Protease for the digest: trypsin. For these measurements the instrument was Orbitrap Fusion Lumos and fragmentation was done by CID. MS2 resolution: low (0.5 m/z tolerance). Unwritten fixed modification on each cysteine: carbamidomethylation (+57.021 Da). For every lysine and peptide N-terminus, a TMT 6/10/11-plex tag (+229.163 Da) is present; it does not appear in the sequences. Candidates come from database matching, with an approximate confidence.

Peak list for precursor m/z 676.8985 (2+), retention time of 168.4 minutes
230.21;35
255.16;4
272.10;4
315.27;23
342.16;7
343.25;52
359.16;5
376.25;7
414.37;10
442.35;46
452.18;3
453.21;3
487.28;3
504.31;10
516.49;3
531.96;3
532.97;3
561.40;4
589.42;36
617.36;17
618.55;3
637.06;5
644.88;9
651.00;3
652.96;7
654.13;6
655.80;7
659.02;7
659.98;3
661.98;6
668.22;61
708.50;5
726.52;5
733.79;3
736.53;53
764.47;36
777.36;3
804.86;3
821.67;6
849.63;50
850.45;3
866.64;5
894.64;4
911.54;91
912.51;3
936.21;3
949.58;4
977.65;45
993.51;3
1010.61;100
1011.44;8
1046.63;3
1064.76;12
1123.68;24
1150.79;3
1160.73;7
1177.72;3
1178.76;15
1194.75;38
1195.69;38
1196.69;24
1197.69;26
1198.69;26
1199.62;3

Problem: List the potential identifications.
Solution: LVFFLQSNR
Match probability: 99%
Not ruled out: none found

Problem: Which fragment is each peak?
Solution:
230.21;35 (?)
255.16;4 (?)
272.10;4 (y2-NH3)
315.27;23 (a1)
342.16;7 (?)
343.25;52 (b1)
359.16;5 (y3-NH3)
376.25;7 (y3)
414.37;10 (a2)
442.35;46 (b2)
452.18;3 (?)
453.21;3 (?)
487.28;3 (y4-NH3)
504.31;10 (y4)
516.49;3 (?)
531.96;3 (?)
532.97;3 (?)
561.40;4 (a3)
589.42;36 (b3)
617.36;17 (y5)
618.55;3 (y5 isotope)
637.06;5 (?)
644.88;9 (?)
651.00;3 (?)
652.96;7 (?)
654.13;6 (?)
655.80;7 (?)
659.02;7 (?)
659.98;3 (?)
661.98;6 (?)
668.22;61 (p-H2O(2+))
708.50;5 (a4)
726.52;5 (?)
733.79;3 (?)
736.53;53 (b4)
764.47;36 (y6)
777.36;3 (?)
804.86;3 (?)
821.67;6 (a5)
849.63;50 (b5)
850.45;3 (b5 isotope)
866.64;5 (?)
894.64;4 (?)
911.54;91 (y7)
912.51;3 (y7 isotope)
936.21;3 (?)
949.58;4 (?)
977.65;45 (b6)
993.51;3 (y8-NH3)
1010.61;100 (y8)
1011.44;8 (y8 isotope)
1046.63;3 (b7-H2O)
1064.76;12 (b7)
1123.68;24 (?)
1150.79;3 (a8)
1160.73;7 (b8-H2O)
1177.72;3 (?)
1178.76;15 (b8)
1194.75;38 (?)
1195.69;38 (?)
1196.69;24 (?)
1197.69;26 (?)
1198.69;26 (?)
1199.62;3 (?)

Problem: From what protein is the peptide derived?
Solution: Kelch-like protein 26 (KLHL26, Q53HC5), residues 209 to 217.

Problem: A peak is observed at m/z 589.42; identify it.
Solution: The peak at m/z 589.42 is the ion b3, which here means the first 3 residues (LVF), charge 1+.

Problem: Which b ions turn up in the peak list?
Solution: b1, b2, b3, b4, b5, b6, b7 and b8.

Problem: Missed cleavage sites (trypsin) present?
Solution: Zero missed sites.